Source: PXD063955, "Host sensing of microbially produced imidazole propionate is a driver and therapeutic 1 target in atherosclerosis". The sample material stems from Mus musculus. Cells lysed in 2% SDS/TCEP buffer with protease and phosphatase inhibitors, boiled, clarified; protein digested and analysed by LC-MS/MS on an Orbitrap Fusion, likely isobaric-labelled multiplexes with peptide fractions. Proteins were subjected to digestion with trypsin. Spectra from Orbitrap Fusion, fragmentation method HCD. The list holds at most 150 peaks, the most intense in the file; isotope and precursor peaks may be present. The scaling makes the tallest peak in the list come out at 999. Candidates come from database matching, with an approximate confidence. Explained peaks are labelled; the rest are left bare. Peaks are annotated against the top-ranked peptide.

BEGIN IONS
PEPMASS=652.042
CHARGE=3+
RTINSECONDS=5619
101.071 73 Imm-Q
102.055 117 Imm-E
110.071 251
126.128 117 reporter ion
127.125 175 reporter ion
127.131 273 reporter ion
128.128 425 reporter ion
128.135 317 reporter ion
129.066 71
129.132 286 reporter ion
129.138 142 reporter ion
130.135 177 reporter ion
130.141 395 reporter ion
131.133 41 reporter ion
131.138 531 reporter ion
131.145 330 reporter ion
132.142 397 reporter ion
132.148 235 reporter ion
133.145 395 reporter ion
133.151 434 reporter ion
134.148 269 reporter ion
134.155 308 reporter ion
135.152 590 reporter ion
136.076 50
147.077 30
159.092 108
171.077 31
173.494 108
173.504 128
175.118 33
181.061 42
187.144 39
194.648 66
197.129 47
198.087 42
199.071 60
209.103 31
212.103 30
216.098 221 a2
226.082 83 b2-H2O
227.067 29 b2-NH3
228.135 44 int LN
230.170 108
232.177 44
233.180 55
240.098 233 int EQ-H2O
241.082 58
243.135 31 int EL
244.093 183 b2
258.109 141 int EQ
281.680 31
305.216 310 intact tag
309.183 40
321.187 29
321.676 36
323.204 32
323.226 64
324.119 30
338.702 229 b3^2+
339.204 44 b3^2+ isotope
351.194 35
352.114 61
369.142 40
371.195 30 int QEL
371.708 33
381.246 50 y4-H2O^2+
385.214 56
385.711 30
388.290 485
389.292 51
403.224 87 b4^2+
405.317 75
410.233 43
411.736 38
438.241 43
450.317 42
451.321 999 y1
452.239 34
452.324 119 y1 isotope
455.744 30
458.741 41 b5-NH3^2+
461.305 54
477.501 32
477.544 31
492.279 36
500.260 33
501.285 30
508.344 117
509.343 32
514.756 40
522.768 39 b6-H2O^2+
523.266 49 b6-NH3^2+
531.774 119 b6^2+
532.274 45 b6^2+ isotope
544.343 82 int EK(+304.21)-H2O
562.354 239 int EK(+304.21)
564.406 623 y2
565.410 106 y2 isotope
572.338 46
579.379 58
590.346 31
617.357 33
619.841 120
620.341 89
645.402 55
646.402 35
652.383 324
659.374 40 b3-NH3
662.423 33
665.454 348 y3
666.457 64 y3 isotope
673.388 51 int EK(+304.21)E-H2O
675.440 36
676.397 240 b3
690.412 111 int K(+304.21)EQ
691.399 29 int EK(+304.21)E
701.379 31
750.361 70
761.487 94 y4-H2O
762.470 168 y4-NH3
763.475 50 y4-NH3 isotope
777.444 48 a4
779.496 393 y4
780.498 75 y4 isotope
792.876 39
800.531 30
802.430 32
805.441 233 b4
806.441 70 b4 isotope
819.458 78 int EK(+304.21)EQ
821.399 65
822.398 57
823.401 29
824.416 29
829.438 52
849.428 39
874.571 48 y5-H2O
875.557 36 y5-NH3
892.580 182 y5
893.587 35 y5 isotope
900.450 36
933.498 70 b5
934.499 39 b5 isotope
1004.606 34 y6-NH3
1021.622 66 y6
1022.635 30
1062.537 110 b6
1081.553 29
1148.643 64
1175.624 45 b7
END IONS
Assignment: NEK(+304.21)EQELNTLK(+304.21) [almost certain]
Calculated mass: 1953.1028 Da; Matched intensity: 73%; Cleavages seen: 9 of 10; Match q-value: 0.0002; Organism: Mus musculus; Neutral mass: 1953.104 Da